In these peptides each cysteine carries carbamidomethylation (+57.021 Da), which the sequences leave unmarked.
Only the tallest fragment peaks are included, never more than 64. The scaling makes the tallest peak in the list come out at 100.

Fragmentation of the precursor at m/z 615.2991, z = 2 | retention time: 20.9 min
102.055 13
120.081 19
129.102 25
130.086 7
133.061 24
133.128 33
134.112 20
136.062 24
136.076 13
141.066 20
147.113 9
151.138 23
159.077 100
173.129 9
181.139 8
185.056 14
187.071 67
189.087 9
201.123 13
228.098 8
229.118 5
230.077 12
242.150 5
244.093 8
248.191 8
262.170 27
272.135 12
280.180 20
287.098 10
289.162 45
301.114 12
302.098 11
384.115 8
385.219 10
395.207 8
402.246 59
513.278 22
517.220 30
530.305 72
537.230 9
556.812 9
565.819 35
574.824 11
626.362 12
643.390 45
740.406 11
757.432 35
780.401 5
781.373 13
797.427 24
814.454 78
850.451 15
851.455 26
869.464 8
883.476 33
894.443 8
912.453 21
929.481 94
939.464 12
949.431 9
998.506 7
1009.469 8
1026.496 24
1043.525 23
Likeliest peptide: DANN(+0.98)GNLQLRN
Certainty: 99%
Alternative assignments: -
PTMs: deamidation on N4; Calculated mass: 1228.5796 Da; Source protein: Lupus La protein (SSB, P05455); Location: 288-298; Order not fixed by the main ion series: D1-A2
Ions assigned:
ion	m/z
a2+	159.077
y8+	929.481
y7+	814.454
y4+	530.305
b2+	187.071
y3+	402.246
y5+	643.390
y2+	289.162
y6+	757.432
y9-NH3+	1026.496
y7-NH3+	797.427
y1+	133.061
y9+	1043.525
y4-NH3+	513.278
y8-NH3+	912.453
y2-NH3+	272.135
y5-NH3+	626.362
b3+	301.114
internal NN(+0.98)	230.077
y6-NH3+	740.406
internal NN(+0.98)G	287.098
y3-NH3+	385.219
internal LQ	242.150

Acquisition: Organism of origin: Homo sapiens. Sample conditions: material: T lymphocyte nuclei; silac mix: resting vs IL-2 stimulated 5 min. The method of fragmentation was HCD.